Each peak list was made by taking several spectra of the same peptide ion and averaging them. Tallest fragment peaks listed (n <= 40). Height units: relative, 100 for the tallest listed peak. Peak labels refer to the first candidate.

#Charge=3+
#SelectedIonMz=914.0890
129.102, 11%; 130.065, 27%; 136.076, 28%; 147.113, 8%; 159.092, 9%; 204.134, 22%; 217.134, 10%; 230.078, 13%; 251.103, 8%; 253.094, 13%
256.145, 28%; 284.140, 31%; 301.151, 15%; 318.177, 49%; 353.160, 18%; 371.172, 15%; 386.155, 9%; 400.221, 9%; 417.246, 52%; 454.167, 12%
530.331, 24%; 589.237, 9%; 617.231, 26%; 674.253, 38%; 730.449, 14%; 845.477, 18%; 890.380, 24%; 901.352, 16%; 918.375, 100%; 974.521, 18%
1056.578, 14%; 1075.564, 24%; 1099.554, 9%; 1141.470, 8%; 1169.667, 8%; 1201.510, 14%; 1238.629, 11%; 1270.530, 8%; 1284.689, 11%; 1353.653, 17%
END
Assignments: 147.113 = y1, 204.134 = y2, 318.177 = y3, 417.246 = y4, 530.331 = y5, 730.449 = y7, 845.477 = y8, 974.521 = y9, 1075.564 = y10, 1238.629 = y11, 1353.653 = y12, 253.094 = b2, 454.167 = b4, 617.231 = b5, 674.253 = b6, 386.155 = b7^2, 918.375 = b8, 1201.510 = b10, 129.102 = y1-H2O, 301.151 = y3-NH3, 400.221 = y4-NH3, 901.352 = b8-NH3, 1270.530 = b11-H2O, 589.237 = a5, 890.380 = a8, 256.145 = internal PW-CO, 284.140 = internal PW, 353.160 = internal PWS-H2O, 371.172 = internal PWS, 136.076 = imm. Y, 159.092 = imm. W
What it could be:
1. HDSNYGPFPWSVDYTEDSLIVNGK (0.99)
Calculated mass: 2739.2453 Da; Intensity explained: 86%

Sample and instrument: Sample from Escherichia coli. Tandem mass spectra were obtained by HCD.